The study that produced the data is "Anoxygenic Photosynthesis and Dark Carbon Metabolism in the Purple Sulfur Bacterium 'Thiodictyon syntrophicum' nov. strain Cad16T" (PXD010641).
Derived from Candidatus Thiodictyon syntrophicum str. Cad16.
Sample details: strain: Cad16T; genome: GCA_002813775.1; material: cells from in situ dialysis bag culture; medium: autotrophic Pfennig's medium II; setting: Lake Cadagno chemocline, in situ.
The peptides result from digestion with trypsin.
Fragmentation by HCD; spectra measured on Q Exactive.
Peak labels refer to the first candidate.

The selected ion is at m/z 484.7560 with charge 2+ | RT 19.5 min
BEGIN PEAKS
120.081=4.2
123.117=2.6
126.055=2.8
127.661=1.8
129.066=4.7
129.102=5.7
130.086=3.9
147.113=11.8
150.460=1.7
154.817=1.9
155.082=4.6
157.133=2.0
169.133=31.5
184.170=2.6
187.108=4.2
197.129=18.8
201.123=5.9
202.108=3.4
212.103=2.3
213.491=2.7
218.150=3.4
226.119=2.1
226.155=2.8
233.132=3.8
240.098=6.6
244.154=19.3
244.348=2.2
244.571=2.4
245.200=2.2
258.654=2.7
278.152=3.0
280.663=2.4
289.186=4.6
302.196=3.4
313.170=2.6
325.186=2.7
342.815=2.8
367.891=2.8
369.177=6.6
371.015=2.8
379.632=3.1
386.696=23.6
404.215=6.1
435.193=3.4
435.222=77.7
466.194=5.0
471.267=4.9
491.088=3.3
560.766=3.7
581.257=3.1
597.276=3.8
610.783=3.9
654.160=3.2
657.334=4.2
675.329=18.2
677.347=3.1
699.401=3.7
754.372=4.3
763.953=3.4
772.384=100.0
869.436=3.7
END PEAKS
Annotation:
- 147.113: y1 +K
- 218.150: y2 +A
- 289.186: y3 +A
- 404.215: y4 +D
- 675.329: y7 +GVD
- 772.384: y8 +P
- 386.696: y8^2
- 869.436: y9 +P
- 435.222: y9^2
- 197.129: b2 +VP
- 129.102: y1-18
- 130.086: y1-17
- 201.123: y2-17
- 754.372: y8-18
- 169.133: a2
- 155.082: internal-PG
- 369.177: internal-PGVD
- 581.257: internal-PPGVDD
Best candidate: VPPGVDDAAK [99%]
PTMs: none
Chemical formula: C42H69N11O15
Error: -0.0 ppm
Organism: Candidatus Thiodictyon
Observed mass: 967.497 Da
Order not fixed by the main ion series: G4-D6